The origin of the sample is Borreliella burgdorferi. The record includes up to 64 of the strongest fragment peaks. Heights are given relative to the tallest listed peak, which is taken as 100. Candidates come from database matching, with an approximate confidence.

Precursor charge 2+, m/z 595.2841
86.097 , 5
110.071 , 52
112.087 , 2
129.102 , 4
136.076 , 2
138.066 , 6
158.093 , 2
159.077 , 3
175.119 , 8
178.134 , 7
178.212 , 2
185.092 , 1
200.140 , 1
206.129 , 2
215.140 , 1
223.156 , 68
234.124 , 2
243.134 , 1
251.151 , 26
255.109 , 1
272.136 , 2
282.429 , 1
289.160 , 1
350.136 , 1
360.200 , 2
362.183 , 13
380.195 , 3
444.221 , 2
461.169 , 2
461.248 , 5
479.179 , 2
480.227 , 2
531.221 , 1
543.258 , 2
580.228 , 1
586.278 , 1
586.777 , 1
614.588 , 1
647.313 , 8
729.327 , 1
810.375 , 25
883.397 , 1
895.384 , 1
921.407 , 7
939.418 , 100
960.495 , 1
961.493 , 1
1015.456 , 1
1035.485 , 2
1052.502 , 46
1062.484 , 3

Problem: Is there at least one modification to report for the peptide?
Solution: The answer is yes: phosphorylation on S5.

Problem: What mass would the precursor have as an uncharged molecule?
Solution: From (m/z − 1.00728) × 2 we get 1188.554 Da.

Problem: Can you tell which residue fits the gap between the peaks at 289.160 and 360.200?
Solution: For a gap of 71.040, the match is alanine (A), with residue mass 71.037.

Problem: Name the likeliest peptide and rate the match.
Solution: HIDIS(ph)LAANR
Certainty: very strong
Other candidates: none in contention

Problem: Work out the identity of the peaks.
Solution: y8 = 939.418, a2 = 223.156, H immonium = 110.071, y9 = 1052.502, b2 = 251.151, y1 = 175.119, y8-H2O = 921.407, b4-H2O = 461.248, L/I immonium = 86.097, y9-NH3 = 1035.485, y3 = 360.200, y1-NH3 = 158.093, y2-NH3 = 272.136, R-NH3 immonium = 112.087, y2 = 289.160, b8-H2O = 883.397, precursor-NH3^2 = 586.777, precursor-H2O^2 = 586.278, b9 = 1015.456

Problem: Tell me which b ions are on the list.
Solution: b2 and b9.

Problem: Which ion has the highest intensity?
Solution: m/z 939.418 = y8; the last 8 residues (DISLAANR), charge 1+.

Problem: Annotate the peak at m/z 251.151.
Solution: m/z 251.151 is assigned as b2, that is, the first 2 residues (HI), charge 1+.

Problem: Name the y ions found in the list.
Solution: y1, y2, y3, y8 and y9.